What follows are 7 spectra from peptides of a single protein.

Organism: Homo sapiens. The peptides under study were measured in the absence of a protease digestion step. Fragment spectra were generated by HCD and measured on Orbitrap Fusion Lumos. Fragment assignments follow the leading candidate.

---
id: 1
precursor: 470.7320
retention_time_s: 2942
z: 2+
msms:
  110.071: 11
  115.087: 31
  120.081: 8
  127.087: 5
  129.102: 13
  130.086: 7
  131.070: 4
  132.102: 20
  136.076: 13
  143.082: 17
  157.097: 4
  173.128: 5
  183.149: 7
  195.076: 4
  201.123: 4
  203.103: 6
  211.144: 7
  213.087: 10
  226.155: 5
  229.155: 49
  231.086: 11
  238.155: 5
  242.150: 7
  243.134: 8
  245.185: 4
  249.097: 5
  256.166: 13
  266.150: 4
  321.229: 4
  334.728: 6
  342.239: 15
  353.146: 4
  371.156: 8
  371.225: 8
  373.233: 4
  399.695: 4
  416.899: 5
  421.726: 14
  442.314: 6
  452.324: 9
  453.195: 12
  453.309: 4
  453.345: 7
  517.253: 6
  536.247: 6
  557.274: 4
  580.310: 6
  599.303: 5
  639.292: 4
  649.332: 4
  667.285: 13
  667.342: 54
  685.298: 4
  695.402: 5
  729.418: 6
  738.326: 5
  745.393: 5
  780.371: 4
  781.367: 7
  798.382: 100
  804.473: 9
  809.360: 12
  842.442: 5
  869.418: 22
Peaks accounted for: 132.102 y1 +L | 580.310 y4 +RYE | 667.342 y5 +S | 798.382 y6 +M | 399.695 y6^2 | 869.418 y7 +A | 143.082 b2 +AA | 517.253 b5 +MSR | 809.360 b7 +YE | 243.134 y2-18 | 649.332 y5-18 | 780.371 y6-18 | 115.087 a2 | 781.367 a7 | 536.247 internal SRYE | 136.076 immonium Y
Putative peptide: AAMSRYEL
Confidence: 99%

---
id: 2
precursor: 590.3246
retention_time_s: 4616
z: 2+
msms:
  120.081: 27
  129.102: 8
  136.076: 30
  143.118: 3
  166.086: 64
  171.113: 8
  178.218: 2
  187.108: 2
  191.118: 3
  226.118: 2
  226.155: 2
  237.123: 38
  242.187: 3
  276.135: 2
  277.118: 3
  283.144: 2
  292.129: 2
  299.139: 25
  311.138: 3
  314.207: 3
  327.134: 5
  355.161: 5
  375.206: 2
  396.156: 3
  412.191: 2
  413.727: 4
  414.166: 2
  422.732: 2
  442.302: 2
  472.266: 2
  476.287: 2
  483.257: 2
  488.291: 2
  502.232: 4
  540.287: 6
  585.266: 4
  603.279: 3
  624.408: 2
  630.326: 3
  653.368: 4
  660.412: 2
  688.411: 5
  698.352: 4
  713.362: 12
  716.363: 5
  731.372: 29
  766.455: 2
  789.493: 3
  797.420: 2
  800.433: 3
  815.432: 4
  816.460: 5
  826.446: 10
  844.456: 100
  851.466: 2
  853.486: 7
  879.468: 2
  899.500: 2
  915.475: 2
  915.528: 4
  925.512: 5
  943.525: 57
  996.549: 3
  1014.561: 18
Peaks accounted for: 166.086 y1 +F | 237.123 y2 +A | 226.155 b2 +KP | 483.257 b4 +QE | 630.326 b5 +F | 731.372 b6 +T | 844.456 b7 +I | 422.732 b7^2 | 943.525 b8 +V | 472.266 b8^2 | 1014.561 b9 +A | 713.362 b6-18 | 413.727 b7-18^2 | 925.512 b8-18 | 996.549 b9-18 | 816.460 a7 | 915.528 a8 | 143.118 internal VA-28 | 171.113 internal VA | 226.118 internal PQ | 277.118 internal EF | 314.207 internal TIV | 355.161 internal PQE | 502.232 internal PQEF | 603.279 internal PQEFT | 716.363 internal PQEFTI | 120.081 immonium F
Putative peptide: KPQEFTIVAF
Confidence: 99%

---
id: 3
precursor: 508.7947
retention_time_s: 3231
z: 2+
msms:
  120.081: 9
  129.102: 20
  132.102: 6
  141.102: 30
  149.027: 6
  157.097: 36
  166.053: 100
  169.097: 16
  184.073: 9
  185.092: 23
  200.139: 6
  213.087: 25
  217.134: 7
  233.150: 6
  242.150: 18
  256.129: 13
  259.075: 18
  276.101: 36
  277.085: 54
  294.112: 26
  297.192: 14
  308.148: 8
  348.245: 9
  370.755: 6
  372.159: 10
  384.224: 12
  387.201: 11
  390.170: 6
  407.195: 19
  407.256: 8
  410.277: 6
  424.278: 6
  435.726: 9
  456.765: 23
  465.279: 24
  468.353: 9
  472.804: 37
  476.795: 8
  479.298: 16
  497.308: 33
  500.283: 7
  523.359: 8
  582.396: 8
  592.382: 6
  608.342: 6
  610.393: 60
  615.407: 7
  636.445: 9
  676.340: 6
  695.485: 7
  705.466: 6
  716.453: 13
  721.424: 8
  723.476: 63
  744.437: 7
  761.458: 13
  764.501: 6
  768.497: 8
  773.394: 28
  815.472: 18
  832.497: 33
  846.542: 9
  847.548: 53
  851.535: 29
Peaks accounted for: 166.053 y1 +M[Oxidation] | 294.112 y2 +Q | 407.195 y3 +L | 761.458 y6 +KLL | 832.497 y7 +A | 465.279 y8^2 +P | 185.092 b2 +SP | 256.129 b3 +A | 384.224 b4 +K | 497.308 b5 +L | 610.393 b6 +L | 723.476 b7 +L | 851.535 b8 +Q | 276.101 y2-18 | 277.085 y2-17 | 390.170 y3-17 | 744.437 y6-17 | 768.497 y7-64 | 815.472 y7-17 | 456.765 y8-17^2 | 479.298 b5-18 | 592.382 b6-18 | 705.466 b7-18 | 157.097 a2 | 582.396 a6 | 695.485 a7 | 476.795 precursor-64^2 | 500.283 precursor-17^2 | 141.102 internal PA-28 | 169.097 internal PA | 200.139 internal AK | 242.150 internal LQ | 297.192 internal PAK | 410.277 internal PAKL | 468.353 internal KLLL | 523.359 internal PAKLL | 636.445 internal PAKLLL
Putative peptide: SPAKLLLQM[Oxidation]
Confidence: 99%

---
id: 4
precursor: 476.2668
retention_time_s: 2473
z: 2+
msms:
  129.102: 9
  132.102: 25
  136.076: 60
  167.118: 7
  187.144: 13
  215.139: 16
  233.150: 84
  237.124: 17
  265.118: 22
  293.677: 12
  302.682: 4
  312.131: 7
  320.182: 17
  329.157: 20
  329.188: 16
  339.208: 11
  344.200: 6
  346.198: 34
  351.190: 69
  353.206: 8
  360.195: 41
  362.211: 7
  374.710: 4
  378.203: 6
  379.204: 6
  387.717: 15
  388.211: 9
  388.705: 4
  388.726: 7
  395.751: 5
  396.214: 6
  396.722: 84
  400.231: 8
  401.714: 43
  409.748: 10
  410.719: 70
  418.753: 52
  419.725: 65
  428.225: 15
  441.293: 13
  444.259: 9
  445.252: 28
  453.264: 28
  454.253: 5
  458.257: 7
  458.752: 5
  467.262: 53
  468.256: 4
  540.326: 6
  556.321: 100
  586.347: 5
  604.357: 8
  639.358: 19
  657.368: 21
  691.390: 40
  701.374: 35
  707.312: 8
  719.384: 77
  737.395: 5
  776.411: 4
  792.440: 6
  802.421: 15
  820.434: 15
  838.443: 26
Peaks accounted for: 132.102 y1 +L | 233.150 y2 +T | 396.214 y3 +Y | 418.753 y7^2 | 329.157 b3 +DGR | 428.225 b4 +V | 556.321 b5 +K | 719.384 b6 +Y | 360.195 b6^2 | 820.434 b7 +T | 410.719 b7^2 | 215.139 y2-18 | 378.203 y3-18 | 409.748 y7-18^2 | 312.131 b3-17 | 701.374 b6-18 | 351.190 b6-18^2 | 802.421 b7-18 | 401.714 b7-18^2 | 400.231 a4 | 691.390 a6 | 792.440 a7 | 467.262 precursor-18^2 | 237.124 internal YT-28 | 265.118 internal YT | 441.293 internal GRVK | 136.076 immonium Y
Putative peptide: DGRVKYTL
Confidence: 99%

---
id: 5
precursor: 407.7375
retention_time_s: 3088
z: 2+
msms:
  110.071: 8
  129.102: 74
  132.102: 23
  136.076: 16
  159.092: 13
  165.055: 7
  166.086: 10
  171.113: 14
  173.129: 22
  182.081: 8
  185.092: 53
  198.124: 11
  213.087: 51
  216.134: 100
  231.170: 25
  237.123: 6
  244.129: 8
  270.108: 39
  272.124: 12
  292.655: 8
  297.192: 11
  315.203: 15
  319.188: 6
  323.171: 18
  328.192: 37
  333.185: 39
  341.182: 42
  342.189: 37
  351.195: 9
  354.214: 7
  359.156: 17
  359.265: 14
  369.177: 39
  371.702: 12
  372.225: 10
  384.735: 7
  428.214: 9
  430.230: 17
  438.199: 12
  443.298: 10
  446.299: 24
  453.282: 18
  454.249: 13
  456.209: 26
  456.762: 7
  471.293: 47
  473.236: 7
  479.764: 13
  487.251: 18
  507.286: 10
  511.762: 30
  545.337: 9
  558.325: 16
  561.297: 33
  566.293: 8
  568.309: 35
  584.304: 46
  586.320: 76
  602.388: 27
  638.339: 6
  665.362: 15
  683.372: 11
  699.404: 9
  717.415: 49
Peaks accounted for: 132.102 y1 +L | 231.170 y2 +V | 359.265 y3 +K | 446.299 y4 +S | 602.388 y6 +GV | 717.415 y7 +D | 213.087 b2 +PD | 270.108 b3 +G | 369.177 b4 +V | 456.209 b5 +S | 584.304 b6 +K | 292.655 b6^2 | 683.372 b7 +V | 342.189 b7^2 | 699.404 y7-18 | 438.199 b5-18 | 566.293 b6-18 | 665.362 b7-18 | 333.185 b7-18^2 | 185.092 a2 | 341.182 a4 | 428.214 a5 | 244.129 internal GVS | 272.124 internal DGV | 297.192 internal VSK-18 | 315.203 internal VSK | 359.156 internal DGVS | 372.225 internal GVSK
Putative peptide: PDGVSKVL
Confidence: 99%

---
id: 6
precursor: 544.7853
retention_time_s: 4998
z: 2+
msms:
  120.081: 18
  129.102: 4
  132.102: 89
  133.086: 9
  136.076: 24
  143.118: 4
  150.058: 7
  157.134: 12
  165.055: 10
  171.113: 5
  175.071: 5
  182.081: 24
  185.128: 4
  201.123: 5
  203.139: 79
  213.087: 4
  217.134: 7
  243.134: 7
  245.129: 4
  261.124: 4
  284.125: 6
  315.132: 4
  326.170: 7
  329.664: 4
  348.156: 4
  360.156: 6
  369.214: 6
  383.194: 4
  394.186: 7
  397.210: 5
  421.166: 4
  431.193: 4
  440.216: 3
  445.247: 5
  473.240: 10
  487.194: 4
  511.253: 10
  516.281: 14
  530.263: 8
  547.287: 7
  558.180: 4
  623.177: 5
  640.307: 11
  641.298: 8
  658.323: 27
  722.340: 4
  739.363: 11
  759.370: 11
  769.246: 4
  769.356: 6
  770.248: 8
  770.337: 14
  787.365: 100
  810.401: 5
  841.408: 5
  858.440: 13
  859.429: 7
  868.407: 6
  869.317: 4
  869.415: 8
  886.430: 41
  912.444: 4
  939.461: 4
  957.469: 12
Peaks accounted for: 132.102 y1 +L | 203.139 y2 +A | 245.129 b2 +FP | 360.156 b3 +D | 473.240 b4 +L | 530.263 b5 +G | 658.323 b6 +Q | 787.365 b7 +E | 886.430 b8 +V | 957.469 b9 +A | 185.128 y2-18 | 640.307 b6-18 | 641.298 b6-17 | 769.356 b7-18 | 770.337 b7-17 | 939.461 b9-18 | 217.134 a2 | 445.247 a4 | 759.370 a7 | 858.440 a8 | 143.118 internal LG-28 | 171.113 internal LG | 213.087 internal PD | 315.132 internal GQE | 326.170 internal PDL | 383.194 internal PDLG | 511.253 internal PDLGQ | 120.081 immonium F
Putative peptide: FPDLGQEVAL
Confidence: 98%

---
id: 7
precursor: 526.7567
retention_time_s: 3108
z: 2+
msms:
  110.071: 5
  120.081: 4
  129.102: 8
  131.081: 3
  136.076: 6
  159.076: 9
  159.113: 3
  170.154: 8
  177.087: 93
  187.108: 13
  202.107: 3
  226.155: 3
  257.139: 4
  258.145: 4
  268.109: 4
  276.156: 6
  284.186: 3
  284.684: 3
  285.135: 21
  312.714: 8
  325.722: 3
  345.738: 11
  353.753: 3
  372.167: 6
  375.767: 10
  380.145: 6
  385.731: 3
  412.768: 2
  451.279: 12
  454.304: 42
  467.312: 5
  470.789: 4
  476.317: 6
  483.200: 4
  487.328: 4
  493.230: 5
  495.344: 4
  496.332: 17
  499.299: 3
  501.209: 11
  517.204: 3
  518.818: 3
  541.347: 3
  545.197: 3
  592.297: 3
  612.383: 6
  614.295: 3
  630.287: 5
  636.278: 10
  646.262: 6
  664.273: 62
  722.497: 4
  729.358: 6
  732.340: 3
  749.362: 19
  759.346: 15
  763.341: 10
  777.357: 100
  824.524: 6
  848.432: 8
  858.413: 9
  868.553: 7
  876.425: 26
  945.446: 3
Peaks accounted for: 177.087 y2 +SA | 276.156 y3 +V | 285.135 b2 +FH | 372.167 b3 +S | 501.209 b4 +E | 664.273 b5 +Y | 777.357 b6 +I | 876.425 b7 +V | 159.076 y2-18 | 258.145 y3-18 | 483.200 b4-18 | 646.262 b5-18 | 759.346 b6-18 | 858.413 b7-18 | 945.446 b8-18 | 257.139 a2 | 636.278 a5 | 749.362 a6 | 848.432 a7 | 159.113 internal VS-28 | 187.108 internal VS | 380.145 internal SEY | 493.230 internal SEYI | 517.204 internal HSEY | 110.071 immonium H | 120.081 immonium F | 136.076 immonium Y
Putative peptide: FHSEYIVSA
Confidence: 99%

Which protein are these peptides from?
Apolipoprotein B-100 (APOB, P04114).